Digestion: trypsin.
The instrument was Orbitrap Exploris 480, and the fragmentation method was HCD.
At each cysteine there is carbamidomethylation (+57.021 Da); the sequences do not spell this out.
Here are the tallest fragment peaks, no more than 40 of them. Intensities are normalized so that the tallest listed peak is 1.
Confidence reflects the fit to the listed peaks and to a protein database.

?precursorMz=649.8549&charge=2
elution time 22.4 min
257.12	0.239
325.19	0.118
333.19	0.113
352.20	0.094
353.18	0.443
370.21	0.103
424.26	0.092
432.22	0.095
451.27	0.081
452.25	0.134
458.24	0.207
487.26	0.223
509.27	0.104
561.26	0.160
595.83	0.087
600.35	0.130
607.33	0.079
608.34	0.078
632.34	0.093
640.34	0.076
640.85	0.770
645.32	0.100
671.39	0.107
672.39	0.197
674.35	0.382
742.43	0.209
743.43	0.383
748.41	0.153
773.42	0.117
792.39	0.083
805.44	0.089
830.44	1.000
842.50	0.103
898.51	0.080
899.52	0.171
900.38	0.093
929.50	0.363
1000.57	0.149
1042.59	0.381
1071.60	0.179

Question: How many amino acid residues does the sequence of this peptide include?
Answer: Its length is 12 residues.

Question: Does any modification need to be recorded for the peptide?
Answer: Nope.

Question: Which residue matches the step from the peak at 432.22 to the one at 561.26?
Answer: Here the gap is 129.04, a match for glutamate (E) with its residue mass of 129.04.

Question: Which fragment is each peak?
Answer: {"b2": 257.12, "b3-H2O": 352.20, "b3-NH3": 353.18, "b3": 370.21, "y4": 432.22, "b4-H2O": 451.27, "b4-NH3": 452.25, "b5-NH3": 509.27, "y5": 561.26, "b6-NH3": 608.34, "precursor-H2O++": 640.85, "y6": 674.35, "y7": 773.42, "y8": 830.44, "y9": 929.50, "y10": 1042.59}

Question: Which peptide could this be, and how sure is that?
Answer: QQLVGVLEGEAR - 99%